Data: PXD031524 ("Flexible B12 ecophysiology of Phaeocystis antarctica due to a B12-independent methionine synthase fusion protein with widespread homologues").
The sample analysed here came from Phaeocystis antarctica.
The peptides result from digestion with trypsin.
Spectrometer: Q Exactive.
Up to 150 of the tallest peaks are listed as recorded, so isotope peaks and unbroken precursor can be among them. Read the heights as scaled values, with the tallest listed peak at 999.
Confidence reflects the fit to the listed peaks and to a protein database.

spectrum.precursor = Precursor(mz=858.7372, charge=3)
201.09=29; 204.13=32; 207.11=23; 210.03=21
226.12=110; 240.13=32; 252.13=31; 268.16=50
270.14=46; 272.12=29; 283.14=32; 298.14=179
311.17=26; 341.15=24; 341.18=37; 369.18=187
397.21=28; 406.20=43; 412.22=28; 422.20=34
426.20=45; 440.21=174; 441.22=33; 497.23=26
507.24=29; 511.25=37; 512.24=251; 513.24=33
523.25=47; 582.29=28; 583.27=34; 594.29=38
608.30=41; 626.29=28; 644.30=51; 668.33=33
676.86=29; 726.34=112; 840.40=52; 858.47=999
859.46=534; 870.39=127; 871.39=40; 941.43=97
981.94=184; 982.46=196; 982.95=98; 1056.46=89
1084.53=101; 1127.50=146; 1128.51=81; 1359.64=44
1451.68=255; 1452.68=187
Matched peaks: 204.13 (y2 +GK), 406.20 (y4 +SD), 507.24 (y5 +T), 644.30 (y6 +H), 870.39 (y8 +PE), 941.43 (y9 +A), 1056.46 (y10 +D), 1127.50 (y11 +A), 1451.68 (y14 +PQV), 726.34 (y14²⁺), 981.94 (y19²⁺), 270.14 (b3 +ATP), 341.18 (b4 +A), 626.29 (y6-H2O), 252.13 (b3-H2O), 523.25 (b6-H2O), 594.29 (b7-H2O), 201.09 (internal AE), 226.12 (internal PQ), 240.13 (internal AAP), 268.16 (internal PAV), 272.12 (internal AEA), 298.14 (internal PAE), 311.17 (internal AAPA), 341.15 (internal DPQ), 369.18 (internal PAEA), 397.21 (internal PAVE), 440.21 (internal DPQV), 512.24 (internal PAVED), 582.29 (internal PQVADA), 441.22 (internal DPQV iso1), 513.24 (internal PAVED iso1), 1128.51 (y11 iso1), 1452.68 (y14 iso1)
Putative peptide: ATPAEAAPAVEDPQVADAPEHTSDGK, high, 90%
Mods: none
Error: +0.6 ppm
Share of listed intensity explained: 54%
Backbone bonds with an ion: 12 of 25
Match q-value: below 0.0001
Protein match: Ribosomal RNA small subunit methyltransferase NEP1 (PANT1444_LOCUS10719, A0A7S0HQ06)
Protein's organism: Phaeocystis antarctica
Residues whose order the peaks leave open: A1-P3, E5-A7, P8-D12, P13-V15, P19-E20, S23-D24, G25-K26